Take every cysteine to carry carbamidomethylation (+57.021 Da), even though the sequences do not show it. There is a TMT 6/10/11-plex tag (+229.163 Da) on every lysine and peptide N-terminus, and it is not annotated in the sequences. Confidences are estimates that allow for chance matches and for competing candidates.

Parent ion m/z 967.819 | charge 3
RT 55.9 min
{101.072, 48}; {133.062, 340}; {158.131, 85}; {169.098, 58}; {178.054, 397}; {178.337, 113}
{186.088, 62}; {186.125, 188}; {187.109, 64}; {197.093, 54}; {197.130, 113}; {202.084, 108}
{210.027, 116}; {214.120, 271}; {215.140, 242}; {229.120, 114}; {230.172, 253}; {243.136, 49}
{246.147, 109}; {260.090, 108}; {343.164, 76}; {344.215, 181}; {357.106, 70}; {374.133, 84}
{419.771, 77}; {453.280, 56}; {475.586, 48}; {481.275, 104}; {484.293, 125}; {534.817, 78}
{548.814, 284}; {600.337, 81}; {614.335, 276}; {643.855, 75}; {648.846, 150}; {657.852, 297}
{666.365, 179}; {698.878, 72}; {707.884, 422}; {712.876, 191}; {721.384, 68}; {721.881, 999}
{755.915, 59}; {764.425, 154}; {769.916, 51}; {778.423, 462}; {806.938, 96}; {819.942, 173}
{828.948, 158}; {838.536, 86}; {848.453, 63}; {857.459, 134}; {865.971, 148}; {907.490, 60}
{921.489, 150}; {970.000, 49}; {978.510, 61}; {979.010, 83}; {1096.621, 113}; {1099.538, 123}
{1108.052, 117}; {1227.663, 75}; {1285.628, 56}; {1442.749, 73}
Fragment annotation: {"y1": 133.062, "y2": 246.147, "b1": 344.215, "b2": 481.275, "b3": 838.536, "b3 2+": 419.771, "b4 2+": 484.293, "b5": 1096.621, "b5 2+": 548.814, "b6": 1227.663, "b6 2+": 614.335, "b7 2+": 657.852, "b8": 1442.749, "b8 2+": 721.881, "b9 2+": 778.423, "b10 2+": 828.948, "b11 2+": 857.459, "b12 2+": 921.489, "b13 2+": 978.510, "b16 2+": 1108.052, "y2-NH3": 229.120, "b7-H2O 2+": 648.846, "b8-H2O 2+": 712.876, "b9-NH3 2+": 769.916, "b10-H2O 2+": 819.942, "b11-H2O 2+": 848.453, "b13-NH3 2+": 970.000, "b16-NH3 2+": 1099.538, "a2": 453.280, "internal-GQ": 186.088, "internal-VN-CO": 186.125, "internal-LT-H2O": 197.130, "internal-NS": 202.084, "internal-VN": 214.120, "internal-LT": 215.140, "internal-EI": 243.136, "internal-SGD": 260.090, "internal-NVE": 343.164, "internal-NSGD": 374.133, "Imm-Q": 101.072, "intact tag": 230.172, "b13 2+ iso1": 979.010}
Candidate peptides:
* NHKEEMSQLTGQNSGDVNVEIN, probability 99%
Theoretical neutral mass: 2900.4340 Da | Share of listed intensity explained: 73% | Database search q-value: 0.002 | Protein match: Keratin, type I cytoskeletal 9 (KRT9, P35527) | Protein positions: 291-312 | Neutral mass: 2900.435 Da | Specificity: one end was not made by the enzyme | Order taken from the database: S14-D16, V17-E20

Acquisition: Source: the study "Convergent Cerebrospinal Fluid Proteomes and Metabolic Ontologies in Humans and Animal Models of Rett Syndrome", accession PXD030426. The study covers Homo sapiens and Rattus norvegicus. For digestion, trypsin was used. Fragmentation was carried out by HCD, with Orbitrap Fusion Lumos as the instrument.